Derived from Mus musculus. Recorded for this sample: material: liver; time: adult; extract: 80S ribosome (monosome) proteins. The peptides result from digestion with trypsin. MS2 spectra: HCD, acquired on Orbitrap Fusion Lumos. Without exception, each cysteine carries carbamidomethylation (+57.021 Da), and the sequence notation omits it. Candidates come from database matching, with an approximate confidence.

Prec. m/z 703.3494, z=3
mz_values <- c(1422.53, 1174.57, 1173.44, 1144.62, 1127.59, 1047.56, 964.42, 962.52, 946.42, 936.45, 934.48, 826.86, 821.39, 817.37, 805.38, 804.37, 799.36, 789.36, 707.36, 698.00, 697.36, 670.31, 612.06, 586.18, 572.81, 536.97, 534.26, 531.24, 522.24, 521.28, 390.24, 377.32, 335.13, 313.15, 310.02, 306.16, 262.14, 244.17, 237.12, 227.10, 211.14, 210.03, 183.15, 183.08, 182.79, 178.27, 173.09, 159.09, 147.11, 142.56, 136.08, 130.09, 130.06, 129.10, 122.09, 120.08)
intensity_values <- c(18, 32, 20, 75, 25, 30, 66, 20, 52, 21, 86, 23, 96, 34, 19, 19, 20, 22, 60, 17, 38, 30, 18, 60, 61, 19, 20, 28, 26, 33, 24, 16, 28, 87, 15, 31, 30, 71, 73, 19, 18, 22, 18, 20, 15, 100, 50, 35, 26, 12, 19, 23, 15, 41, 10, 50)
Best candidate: EATEKEFEPLLNWMKDK
Confidence: firm
Formula: C95H146N22O30S | Calculated monoisotopic mass: 2107.0296 Da | Backbone bonds with an ion: 9 of 16 | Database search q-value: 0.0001 | Order not fixed by the main ion series: E1-E8
Peak labels: 821.39 (y6), 934.48 (y7), 1144.62 (y9), 964.42 (b8), 572.81 (y9++), 707.36 (y5), 946.42 (b8-H2O), 173.09 (a2), 120.08 (immonium F), 129.10 (y1-H2O), 697.36 (p-H2O+++), 159.09 (immonium W), 817.37 (b7-H2O), 521.28 (y4), 1174.57 (b10), 670.31 (b6-H2O), 262.14 (y2), 1047.56 (y8), 531.24 (b9++), 522.24 (b9-H2O++), 147.11 (y1), 1127.59 (y9-NH3), 390.24 (y3), 130.09 (y1-NH3), 183.08 (b2-H2O), 534.26 (EKEF internal), 804.37 (y6-NH3), 227.10 (EP internal), 211.14 (PL internal), 183.15 (PL-CO internal)